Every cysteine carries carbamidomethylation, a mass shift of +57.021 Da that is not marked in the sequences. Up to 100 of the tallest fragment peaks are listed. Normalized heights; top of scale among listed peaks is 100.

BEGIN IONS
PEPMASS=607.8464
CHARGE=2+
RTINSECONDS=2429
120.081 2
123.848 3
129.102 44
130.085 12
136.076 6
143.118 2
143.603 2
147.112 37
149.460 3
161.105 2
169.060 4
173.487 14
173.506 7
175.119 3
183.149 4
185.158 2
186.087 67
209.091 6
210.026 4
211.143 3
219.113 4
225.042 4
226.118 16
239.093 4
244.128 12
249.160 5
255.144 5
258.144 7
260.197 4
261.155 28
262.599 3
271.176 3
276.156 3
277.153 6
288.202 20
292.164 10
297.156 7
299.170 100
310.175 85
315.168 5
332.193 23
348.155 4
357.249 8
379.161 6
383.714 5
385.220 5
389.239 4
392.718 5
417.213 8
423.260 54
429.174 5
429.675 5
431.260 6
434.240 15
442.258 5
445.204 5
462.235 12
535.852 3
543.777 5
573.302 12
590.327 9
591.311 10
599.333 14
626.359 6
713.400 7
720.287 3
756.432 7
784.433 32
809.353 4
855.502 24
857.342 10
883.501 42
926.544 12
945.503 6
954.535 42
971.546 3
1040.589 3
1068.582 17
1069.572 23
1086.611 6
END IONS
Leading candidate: IRDQLSAVANK
How sure: 99%
PTMs: none
Chemical formula: C51H91N17O17
Precursor mass error: +0.3 ppm
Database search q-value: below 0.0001
Organism: Mus musculus
Measured neutral mass: 1213.678 Da
Order taken from the database: I1-R2, Q4-L5
Identified fragments: 129.102 (y1-H2O), 130.085 (y1-NH3), 147.112 (y1), 244.128 (y2-NH3), 258.144 (internal SAV), 261.155 (y2), 315.168 (y3-NH3), 332.193 (y3), 383.714 (b7-H2O²⁺), 385.220 (b3), 392.718 (b7²⁺), 431.260 (y4), 442.258 (b8²⁺), 599.333 (parent-NH3²⁺), 626.359 (b5), 713.400 (b6), 756.432 (a7), 784.433 (b7), 855.502 (a8), 883.501 (b8), 926.544 (a9), 945.503 (y9), 954.535 (b9), 1040.589 (a10), 1068.582 (b10)

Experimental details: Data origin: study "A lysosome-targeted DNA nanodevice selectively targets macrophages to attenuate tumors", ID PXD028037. The sample analysed here came from Mus musculus. The protease here was trypsin. Spectra were recorded on Orbitrap Fusion Lumos using HCD fragmentation.